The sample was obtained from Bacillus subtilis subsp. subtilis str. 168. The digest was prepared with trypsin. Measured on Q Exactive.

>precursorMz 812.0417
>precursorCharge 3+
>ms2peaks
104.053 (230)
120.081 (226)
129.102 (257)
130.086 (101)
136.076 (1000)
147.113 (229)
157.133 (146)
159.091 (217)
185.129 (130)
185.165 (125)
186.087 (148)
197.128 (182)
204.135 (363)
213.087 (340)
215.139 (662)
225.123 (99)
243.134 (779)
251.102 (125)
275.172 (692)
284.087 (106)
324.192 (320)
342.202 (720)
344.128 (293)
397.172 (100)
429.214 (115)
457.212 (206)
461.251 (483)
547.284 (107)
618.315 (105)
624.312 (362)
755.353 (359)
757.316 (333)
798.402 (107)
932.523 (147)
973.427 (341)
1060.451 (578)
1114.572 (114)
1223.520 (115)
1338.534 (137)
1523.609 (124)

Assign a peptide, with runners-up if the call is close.
1. EIVLPDMLGQDYSSMMYWAGK 99%

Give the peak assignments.
- 104.053: Imm-M
- 129.102: y1-H2O
- 130.086: y1-NH3
- 136.076: Imm-Y
- 147.113: y1
- 159.091: Imm-W
- 186.087: GQ internal
- 204.135: y2
- 213.087: PD internal
- 215.139: a2
- 225.123: b2-H2O
- 243.134: b2
- 251.102: YS internal
- 275.172: y3
- 324.192: b3-H2O
- 342.202: b3
- 344.128: PDM internal
- 457.212: LPDM internal
- 461.251: y4
- 624.312: y5
- 755.353: y6
- 798.402: b7
- 973.427: y8
- 1060.451: y9
- 1223.520: y10
- 1338.534: y11
- 1523.609: y13